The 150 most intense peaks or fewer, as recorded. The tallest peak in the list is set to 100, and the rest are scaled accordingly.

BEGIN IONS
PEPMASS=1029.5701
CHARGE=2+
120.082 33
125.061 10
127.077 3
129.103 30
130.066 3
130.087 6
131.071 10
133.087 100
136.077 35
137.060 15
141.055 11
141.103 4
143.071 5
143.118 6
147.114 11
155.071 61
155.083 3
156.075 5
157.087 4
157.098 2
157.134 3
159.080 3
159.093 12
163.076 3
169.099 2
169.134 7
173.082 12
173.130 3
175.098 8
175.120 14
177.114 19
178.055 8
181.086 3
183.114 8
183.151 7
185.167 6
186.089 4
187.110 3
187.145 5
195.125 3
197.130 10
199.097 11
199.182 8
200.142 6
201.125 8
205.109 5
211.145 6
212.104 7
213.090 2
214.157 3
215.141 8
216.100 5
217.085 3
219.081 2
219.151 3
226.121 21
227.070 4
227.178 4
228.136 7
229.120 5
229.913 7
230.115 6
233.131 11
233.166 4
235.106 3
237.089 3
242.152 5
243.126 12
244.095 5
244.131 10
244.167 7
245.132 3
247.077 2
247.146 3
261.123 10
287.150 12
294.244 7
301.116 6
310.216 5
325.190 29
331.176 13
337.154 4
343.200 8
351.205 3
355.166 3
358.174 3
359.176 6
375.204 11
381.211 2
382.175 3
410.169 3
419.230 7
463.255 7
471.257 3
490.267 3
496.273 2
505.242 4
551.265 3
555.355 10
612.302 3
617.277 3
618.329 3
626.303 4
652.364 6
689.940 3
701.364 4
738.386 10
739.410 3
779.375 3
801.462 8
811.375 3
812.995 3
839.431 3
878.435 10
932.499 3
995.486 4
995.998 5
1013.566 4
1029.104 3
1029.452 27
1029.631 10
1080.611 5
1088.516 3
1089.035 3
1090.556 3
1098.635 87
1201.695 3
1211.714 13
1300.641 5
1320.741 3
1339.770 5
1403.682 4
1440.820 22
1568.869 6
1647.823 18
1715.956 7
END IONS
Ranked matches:
1. [Carbamidomethyl]-VSVFQTQLPSLGAGLLQSR (0.35)
2. something else (0.65)
Neutral mass: 2057.126 Da
Matched peaks:
1098.635: y11
120.082: Imm-F
129.103: a1
325.190: b3-H2O
1440.820: y14
226.121: b2-H2O
175.120: y1
1211.714: y12
375.204: internal-VFQ
343.200: b3
801.462: y8
1715.956: y16
1568.869: y15
1339.770: y13
1080.611: y11-H2O
242.152: internal-LGA
505.242: internal-FQTQ
186.089: internal-GAG
701.364: b6-H2O
618.329: b5
358.174: internal-QTQ
490.267: b4
471.257: internal-QTQL
157.098: b1

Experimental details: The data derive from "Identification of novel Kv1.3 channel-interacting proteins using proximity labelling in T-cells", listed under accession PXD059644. The specimen is from Homo sapiens. Sample details: strain: Jurkat clone E6-1; material: cells; medium: RPMI-1640 with 10% FBS. Proteins were cut into peptides with trypsin. The experiment used Q Exactive as its mass spectrometer. Where isotope peaks gave a fragment's charge, it was converted to its singly charged m/z.